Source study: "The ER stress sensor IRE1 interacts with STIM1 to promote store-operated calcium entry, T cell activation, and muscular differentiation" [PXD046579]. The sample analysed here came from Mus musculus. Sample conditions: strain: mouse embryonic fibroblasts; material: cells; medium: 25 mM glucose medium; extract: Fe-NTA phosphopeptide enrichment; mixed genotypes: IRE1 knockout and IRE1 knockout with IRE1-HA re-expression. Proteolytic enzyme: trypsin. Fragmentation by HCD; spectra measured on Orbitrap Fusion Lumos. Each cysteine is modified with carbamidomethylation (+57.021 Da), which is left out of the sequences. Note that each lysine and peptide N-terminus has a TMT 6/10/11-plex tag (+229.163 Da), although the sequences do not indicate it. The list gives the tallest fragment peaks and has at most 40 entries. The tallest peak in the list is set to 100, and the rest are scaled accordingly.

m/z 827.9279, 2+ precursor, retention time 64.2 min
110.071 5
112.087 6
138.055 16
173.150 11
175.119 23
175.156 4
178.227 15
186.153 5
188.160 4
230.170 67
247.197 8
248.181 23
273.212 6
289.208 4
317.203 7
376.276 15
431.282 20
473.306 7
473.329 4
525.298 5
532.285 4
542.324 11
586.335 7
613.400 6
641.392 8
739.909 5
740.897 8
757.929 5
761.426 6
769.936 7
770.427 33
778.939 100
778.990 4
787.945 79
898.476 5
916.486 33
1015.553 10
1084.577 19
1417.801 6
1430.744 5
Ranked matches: {"SRS(+79.97)VPSSLQASAR": "99%"}
Modifications: phosphorylation on S3; Formula: C62[13C]4H117N21[15N]O25P; Theoretical neutral mass: 1653.8402 Da; Precursor mass error: +0.6 ppm; Matched intensity: 49%; Protein match: U7 snRNA-associated Sm-like protein LSm11 (Lsm11, Q8BUV6); Position in protein: 279-291; Species: Mus musculus; Neutral mass: 1653.841 Da
Fragment annotation: 175.119 is y1; 532.285 is y5; 916.486 is y9; 1015.553 is y10; 317.203 is b1; 473.306 is b2; 898.476 is y9-H2O; 1084.577 is y11-H3PO4; 542.324 is b3-H3PO4; 641.392 is b4-H3PO4; 289.208 is a1; 778.939 is precursor-H3PO4++; 112.087 is imm(R-NH3); 230.170 is intact tag